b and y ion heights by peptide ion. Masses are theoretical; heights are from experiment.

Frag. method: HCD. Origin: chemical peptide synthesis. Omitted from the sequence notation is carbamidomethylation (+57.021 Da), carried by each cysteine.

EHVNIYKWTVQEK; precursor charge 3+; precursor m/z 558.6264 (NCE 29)
147.11=56 y1; 267.11=48 b2; 276.16=14 y2; 297.16=18 b5++; 366.18=20 b3
395.71=8 y6++; 404.21=22 y3; 459.76=14 y7++; 480.22=20 b4; 503.28=22 y4
541.29=26 y8++; 593.30=42 b5; 597.83=8 y9++; 604.33=74 y5; 654.85=42 y10++
704.39=58 y11++; 756.37=32 b6; 790.41=100 y6; 918.50=32 y7; 1081.57=14 y8

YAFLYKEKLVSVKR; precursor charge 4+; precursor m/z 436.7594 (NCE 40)
175.12=84 y1; 201.64=2 y3++; 235.11=18 b2; 245.16=8 y4++; 294.70=5 y5++
303.21=22 y2; 382.18=3 b3; 402.28=17 y3; 415.28=5 y7++; 417.26=3 y10+++
454.95=3 y11+++; 479.81=4 y8++; 489.31=100 y4; 543.85=28 y9++; 588.38=70 y5
625.39=24 y10++; 681.93=10 y11++; 701.47=46 y6; 829.56=30 y7; 958.60=40 y8
1086.70=8 y9

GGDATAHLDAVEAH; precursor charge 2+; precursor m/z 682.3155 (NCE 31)
156.08=100 y1; 227.11=39 y2; 230.08=12 b3; 301.11=8 b4; 356.16=15 y3
402.16=5 b5; 446.22=15 y8++; 473.20=5 b6; 481.74=7 y9++; 526.26=10 y5
532.26=11 y10++; 567.78=16 y11++; 569.26=3 b12++; 610.26=16 b7; 625.29=3 y12++
641.29=15 y6; 723.34=15 b8; 754.37=21 y7; 838.37=11 b9; 891.43=32 y8
909.41=14 b10; 962.47=13 y9; 1008.47=15 b11; 1063.52=6 y10; 1137.52=32 b12
1208.55=33 b13

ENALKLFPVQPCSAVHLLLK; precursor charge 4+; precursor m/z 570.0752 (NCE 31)
147.11=15 y1; 244.09=5 b2; 260.20=14 y2; 312.22=2 y5++; 315.13=5 b3
361.75=1 y6++; 373.28=8 y3; 379.89=17 y10+++; 428.21=3 b4; 440.78=3 y8++
457.26=5 b8++; 486.36=6 y4; 487.95=10 y13+++; 520.80=12 y9++; 556.31=2 b5
569.33=100 y10++; 570.82=10 b10++; 623.42=12 y5; 633.36=7 y11++; 669.39=6 b6
682.89=2 y12++; 722.49=7 y6; 731.42=9 y13++; 793.53=5 y7; 816.46=11 b7
880.56=18 y8; 1012.58=5 b9; 1040.59=11 y9; 1137.64=16 y10; 1140.64=1 b10

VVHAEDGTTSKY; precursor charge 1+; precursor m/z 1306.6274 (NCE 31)
310.18=13 y2; 336.20=100 b3; 407.24=53 b4; 498.26=8 y4; 536.28=42 b5
651.31=94 b6; 656.33=38 y6; 708.33=40 b7; 771.35=31 y7; 809.38=34 b8
900.39=39 y8; 910.43=20 b9; 971.43=44 y9; 997.46=17 b10; 1108.49=73 y10
1125.55=78 b11; 1207.56=11 y11

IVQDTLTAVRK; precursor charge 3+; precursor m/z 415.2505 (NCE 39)
147.11=10 y1; 213.16=14 b2; 303.21=8 y2; 341.22=4 b3; 402.28=13 y3
473.32=46 y4; 574.37=100 y5; 687.45=23 y6; 788.50=33 y7; 903.53=34 y8
1031.58=5 y9

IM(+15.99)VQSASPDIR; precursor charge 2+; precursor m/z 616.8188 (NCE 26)
175.12=3 y1; 261.13=59 b2; 288.20=31 y2; 360.20=28 b3; 437.22=2 y8++
486.76=5 y9++; 488.25=12 b4; 500.28=17 y4; 560.28=11 y10++; 575.29=5 b5
587.31=23 y5; 646.32=5 b6; 658.35=20 y6; 733.35=3 b7; 745.38=51 y7
873.44=52 y8; 945.43=3 b9; 972.51=100 y9; 1119.55=2 y10

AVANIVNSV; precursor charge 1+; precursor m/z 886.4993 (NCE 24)
171.11=2 b2; 319.16=5 y3; 356.19=24 b4; 418.23=8 y4; 469.28=100 b5
531.31=7 y5; 568.35=70 b6; 645.36=9 y6; 682.39=27 b7; 716.39=11 y7
769.42=43 b8